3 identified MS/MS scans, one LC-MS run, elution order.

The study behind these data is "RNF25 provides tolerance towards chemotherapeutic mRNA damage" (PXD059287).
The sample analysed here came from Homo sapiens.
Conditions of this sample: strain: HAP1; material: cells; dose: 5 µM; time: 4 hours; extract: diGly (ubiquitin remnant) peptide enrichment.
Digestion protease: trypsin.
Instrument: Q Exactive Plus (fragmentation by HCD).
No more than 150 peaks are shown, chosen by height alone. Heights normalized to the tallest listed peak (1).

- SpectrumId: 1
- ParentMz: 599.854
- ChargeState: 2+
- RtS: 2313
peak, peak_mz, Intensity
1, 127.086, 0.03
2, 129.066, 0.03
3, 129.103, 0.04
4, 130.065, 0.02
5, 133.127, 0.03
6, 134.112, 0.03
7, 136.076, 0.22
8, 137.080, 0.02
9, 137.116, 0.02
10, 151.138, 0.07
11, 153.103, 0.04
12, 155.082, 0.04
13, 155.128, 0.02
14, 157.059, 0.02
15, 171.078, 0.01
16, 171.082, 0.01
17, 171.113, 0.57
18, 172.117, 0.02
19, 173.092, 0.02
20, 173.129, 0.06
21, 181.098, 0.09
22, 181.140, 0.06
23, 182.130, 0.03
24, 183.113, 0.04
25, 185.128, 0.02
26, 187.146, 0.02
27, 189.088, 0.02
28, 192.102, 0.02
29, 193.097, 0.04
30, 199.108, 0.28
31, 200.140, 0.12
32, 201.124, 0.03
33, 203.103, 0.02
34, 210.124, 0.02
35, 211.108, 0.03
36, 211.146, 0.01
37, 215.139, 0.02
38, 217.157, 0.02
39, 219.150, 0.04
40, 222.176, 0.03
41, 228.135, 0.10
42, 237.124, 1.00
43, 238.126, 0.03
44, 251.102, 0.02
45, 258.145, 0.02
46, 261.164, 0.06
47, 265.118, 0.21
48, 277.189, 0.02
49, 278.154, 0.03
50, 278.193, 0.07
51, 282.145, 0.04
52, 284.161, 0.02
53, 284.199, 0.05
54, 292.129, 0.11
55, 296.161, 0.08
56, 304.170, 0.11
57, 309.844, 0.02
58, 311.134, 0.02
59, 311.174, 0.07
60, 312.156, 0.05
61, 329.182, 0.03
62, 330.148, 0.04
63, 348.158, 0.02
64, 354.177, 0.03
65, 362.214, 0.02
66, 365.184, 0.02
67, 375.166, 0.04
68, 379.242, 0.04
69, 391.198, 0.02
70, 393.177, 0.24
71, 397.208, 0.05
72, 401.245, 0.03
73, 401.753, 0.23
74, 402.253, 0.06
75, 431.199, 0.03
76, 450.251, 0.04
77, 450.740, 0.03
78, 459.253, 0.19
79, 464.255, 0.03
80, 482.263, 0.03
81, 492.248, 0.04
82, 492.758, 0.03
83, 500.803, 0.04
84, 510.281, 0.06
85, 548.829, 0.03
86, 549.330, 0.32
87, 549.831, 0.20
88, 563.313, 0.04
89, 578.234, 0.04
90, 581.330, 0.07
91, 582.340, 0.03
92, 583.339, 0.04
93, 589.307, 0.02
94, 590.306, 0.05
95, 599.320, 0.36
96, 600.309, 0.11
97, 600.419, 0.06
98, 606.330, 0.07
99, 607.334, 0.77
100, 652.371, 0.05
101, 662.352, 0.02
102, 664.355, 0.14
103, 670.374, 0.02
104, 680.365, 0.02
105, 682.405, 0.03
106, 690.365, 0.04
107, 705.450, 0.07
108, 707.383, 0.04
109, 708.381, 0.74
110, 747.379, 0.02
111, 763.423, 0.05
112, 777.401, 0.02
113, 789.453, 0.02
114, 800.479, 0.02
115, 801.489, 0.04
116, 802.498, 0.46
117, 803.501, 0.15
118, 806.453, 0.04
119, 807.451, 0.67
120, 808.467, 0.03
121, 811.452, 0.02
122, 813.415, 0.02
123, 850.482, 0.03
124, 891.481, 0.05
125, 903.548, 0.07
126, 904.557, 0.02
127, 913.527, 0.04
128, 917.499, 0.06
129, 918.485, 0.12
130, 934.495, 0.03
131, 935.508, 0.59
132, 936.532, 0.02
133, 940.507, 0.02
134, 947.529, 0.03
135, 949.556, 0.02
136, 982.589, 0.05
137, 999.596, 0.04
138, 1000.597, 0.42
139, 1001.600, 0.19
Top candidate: TPPTPPSSIVAK[+4.0251]
Conf.: 99%
What each peak is: y1+ (151.14); y2+ (222.18); y7+ (705.45); y8+ (802.50); y8++ (401.75); y9+ (903.55); y10+ (1000.60); y10++ (500.80); y11++ (549.33); b2+ (199.11); b3+ (296.16); b4+ (397.21); y1-H2O+ (133.13); y1-NH3+ (134.11); y10-H2O+ (982.59); b2-H2O+ (181.10); a2+ (171.11); internal PPS (282.15); internal IVA (284.20); internal PPSSI (482.26); internal PPSSIV (581.33); a2+ isotope (172.12); y8++ isotope (402.25); y11++ isotope (549.83); y8+ isotope (803.50); y9+ isotope (904.56); y10+ isotope (1001.60)

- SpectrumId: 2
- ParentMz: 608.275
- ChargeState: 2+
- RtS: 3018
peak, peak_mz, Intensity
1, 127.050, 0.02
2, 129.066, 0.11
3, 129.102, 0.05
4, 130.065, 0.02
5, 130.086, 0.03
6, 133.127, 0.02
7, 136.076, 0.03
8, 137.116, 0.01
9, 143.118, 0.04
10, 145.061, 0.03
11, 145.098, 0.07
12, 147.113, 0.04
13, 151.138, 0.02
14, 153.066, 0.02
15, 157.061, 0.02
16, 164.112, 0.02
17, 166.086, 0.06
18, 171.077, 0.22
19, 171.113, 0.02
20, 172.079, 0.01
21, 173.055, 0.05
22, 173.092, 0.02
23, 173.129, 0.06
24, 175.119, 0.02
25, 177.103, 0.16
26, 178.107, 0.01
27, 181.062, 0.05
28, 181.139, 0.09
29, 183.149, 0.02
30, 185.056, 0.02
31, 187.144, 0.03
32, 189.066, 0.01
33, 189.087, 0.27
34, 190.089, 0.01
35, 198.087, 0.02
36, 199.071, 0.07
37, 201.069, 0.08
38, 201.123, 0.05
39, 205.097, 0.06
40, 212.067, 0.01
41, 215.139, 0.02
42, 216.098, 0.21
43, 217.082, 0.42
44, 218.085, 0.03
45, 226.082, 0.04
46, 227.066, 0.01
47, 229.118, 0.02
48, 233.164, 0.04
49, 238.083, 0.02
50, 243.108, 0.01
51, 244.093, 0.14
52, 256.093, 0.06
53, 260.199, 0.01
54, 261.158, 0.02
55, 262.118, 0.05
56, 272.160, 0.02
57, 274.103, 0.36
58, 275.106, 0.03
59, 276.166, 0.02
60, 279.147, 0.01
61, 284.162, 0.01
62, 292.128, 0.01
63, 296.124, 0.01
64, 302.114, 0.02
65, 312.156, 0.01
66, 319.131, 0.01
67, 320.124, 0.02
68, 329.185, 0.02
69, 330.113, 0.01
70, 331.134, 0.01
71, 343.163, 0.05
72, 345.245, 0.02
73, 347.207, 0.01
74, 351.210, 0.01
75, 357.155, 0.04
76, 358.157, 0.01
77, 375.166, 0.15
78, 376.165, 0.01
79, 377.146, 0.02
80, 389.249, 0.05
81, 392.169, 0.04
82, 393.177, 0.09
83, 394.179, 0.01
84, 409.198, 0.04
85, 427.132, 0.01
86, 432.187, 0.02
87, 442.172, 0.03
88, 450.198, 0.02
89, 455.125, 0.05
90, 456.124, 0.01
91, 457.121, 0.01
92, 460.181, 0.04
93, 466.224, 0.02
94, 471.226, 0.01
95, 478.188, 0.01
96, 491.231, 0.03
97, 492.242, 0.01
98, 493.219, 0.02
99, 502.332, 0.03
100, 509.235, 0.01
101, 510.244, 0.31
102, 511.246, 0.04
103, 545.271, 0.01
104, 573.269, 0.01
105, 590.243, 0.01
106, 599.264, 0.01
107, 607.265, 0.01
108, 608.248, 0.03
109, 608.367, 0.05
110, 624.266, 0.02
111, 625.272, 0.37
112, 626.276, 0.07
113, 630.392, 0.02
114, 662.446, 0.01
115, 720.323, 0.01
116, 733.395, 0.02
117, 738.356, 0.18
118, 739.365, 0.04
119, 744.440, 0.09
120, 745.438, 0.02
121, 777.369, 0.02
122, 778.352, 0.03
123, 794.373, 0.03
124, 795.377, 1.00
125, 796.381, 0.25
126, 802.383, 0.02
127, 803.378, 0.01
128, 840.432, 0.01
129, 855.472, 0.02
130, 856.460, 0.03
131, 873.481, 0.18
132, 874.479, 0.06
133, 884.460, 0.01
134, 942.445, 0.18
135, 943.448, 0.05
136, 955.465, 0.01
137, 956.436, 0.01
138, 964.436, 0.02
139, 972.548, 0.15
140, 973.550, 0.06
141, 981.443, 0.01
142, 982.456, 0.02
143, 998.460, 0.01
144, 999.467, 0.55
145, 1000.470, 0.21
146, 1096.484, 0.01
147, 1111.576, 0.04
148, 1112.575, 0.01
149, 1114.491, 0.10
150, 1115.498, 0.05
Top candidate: TDGFGIDTC[+125.0477]R[+6.0201]
Conf.: 90%
What each peak is: y1+ (181.14); y2+ (409.20); y3+ (510.24); y4+ (625.27); y5+ (738.36); y6+ (795.38); y7+ (942.45); y8+ (999.47); y9+ (1114.49); b2+ (217.08); b3+ (274.10); y1-NH3+ (164.11); y2-NH3+ (392.17); y3-NH3+ (493.22); y4-H2O+ (607.27); y6-H2O+ (777.37); y6-NH3+ (778.35); y8-H2O++ (491.23); y9-H2O+ (1096.48); b2-H2O+ (199.07); b3-H2O+ (256.09); b5-H2O+ (460.18); b6-H2O+ (573.27); a2+ (189.09); parent-H2O++ (599.26); internal GI-CO (143.12); internal DG-CO (145.06); internal GI (171.11); internal DG (173.06); internal GF-CO (177.10); internal ID-CO (201.12); internal GF (205.10); internal ID (229.12); internal GFG (262.12); internal DGF (320.12); internal TC[+125.0477] (330.11); internal DGFG (377.15); internal GF-CO isotope (178.11); a2+ isotope (190.09); b2+ isotope (218.09); b3+ isotope (275.11); y3+ isotope (511.25); y4+ isotope (626.28); y5+ isotope (739.37); y6+ isotope (796.38); y7+ isotope (943.45); y8+ isotope (1000.47); y9+ isotope (1115.50)

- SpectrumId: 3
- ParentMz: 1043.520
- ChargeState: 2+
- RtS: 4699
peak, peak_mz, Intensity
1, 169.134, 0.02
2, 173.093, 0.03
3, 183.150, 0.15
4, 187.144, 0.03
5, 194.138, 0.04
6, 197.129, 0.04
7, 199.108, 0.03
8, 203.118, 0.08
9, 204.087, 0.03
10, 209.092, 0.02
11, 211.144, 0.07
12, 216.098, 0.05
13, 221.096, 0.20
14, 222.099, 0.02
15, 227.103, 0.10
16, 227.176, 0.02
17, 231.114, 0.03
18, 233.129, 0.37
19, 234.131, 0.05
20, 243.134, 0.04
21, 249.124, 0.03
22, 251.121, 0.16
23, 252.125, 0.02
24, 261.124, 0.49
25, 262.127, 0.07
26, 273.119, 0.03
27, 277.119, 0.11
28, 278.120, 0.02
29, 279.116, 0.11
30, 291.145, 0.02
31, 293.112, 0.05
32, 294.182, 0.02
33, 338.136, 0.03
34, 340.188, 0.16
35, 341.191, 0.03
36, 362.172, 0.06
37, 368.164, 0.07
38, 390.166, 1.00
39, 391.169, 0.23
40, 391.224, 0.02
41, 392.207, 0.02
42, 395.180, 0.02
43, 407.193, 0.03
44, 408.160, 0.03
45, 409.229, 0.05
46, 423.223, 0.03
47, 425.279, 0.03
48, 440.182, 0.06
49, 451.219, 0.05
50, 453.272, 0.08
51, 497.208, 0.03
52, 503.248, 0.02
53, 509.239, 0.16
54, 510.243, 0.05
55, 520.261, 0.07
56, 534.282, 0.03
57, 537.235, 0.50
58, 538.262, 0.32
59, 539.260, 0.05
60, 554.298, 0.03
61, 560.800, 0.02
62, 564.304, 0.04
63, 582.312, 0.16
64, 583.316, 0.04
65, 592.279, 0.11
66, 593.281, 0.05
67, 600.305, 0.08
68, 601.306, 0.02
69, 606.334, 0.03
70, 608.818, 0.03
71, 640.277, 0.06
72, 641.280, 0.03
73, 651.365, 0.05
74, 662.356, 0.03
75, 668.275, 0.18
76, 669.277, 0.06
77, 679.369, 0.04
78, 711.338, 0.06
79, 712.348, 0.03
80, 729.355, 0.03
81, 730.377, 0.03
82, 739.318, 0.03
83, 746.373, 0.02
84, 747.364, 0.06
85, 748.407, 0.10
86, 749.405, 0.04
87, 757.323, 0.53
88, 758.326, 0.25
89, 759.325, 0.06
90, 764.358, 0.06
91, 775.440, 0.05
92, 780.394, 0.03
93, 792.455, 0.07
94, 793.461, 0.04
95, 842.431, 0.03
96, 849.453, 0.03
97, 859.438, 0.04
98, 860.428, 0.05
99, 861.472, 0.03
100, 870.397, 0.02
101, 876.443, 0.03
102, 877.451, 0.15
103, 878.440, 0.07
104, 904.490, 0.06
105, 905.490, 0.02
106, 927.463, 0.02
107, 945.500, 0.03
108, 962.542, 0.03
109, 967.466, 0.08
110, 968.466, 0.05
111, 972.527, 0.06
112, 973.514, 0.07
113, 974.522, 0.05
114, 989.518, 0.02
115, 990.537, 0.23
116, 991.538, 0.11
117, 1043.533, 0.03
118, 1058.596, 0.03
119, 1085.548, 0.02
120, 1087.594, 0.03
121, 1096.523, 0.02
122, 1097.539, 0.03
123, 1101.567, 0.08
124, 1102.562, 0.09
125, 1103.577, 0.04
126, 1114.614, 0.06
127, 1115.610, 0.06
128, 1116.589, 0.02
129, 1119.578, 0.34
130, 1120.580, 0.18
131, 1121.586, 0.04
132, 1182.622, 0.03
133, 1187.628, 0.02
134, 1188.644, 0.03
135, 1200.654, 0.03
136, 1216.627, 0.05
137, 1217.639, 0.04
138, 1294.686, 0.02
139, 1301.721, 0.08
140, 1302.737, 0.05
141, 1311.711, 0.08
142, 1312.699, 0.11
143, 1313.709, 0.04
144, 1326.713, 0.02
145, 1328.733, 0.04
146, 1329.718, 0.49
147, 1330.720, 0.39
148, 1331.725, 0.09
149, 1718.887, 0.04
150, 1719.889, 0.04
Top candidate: TNGK[+8.0142]EPELLEPIPYEFMA
Conf.: 99%
What each peak is: y2+ (221.10); y3+ (368.16); y4+ (497.21); y6+ (757.32); y7+ (870.40); y8+ (967.47); b2+ (216.10); b3+ (273.12); b4+ (409.23); b7+ (764.36); b8+ (877.45); b9+ (990.54); b10+ (1119.58); b11+ (1216.63); b11++ (608.82); b12+ (1329.72); b15+ (1718.89); y6-H2O+ (739.32); y16-NH3++ (927.46); b4-H2O+ (391.22); b4-NH3+ (392.21); b5-H2O+ (520.26); b8-H2O+ (859.44); b8-NH3+ (860.43); b9-H2O+ (972.53); b9-NH3+ (973.51); b10-H2O+ (1101.57); b10-NH3+ (1102.56); b11-NH3++ (600.31); b12-H2O+ (1311.71); b12-NH3+ (1312.70); a8+ (849.45); a9+ (962.54); a12+ (1301.72); internal PEL (340.19); internal PYE (390.17); internal EFM (408.16); internal YEF (440.18); internal PELL (453.27); internal IPYE (503.25); internal PYEF (537.24); internal PELLE (582.31); internal PYEFM (668.28); internal PELLEP (679.37); y2+ isotope (222.10); internal PEL isotope (341.19); internal PYE isotope (391.17); internal PELLE isotope (583.32); internal PYEFM isotope (669.28); y6+ isotope (758.33); y6+ 2nd isotope (759.33); y8+ isotope (968.47); b9-NH3+ isotope (974.52); b9+ isotope (991.54); b10+ isotope (1120.58); b10+ 2nd isotope (1121.59); b11+ isotope (1217.64); b12-NH3+ isotope (1313.71); b12+ isotope (1330.72); b12+ 2nd isotope (1331.73); b15+ isotope (1719.89)